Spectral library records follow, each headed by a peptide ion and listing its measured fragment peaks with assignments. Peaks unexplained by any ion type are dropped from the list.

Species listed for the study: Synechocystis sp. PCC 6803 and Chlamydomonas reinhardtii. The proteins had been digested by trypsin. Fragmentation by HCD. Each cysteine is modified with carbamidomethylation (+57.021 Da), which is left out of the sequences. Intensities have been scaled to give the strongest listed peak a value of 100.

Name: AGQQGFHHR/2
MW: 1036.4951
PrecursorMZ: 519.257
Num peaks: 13
175.118 65 y1
186.087 27 internal GQ
240.098 13 b3-17
257.124 36 b3
312.177 51 y2
382.679 19 y6-17^2
446.713 26 y7-17^2
449.235 32 y3
483.732 15 y8^2
510.246 21 prec-18^2
596.305 22 y4
653.323 100 y5
781.382 57 y6
Reliability: very high, 99%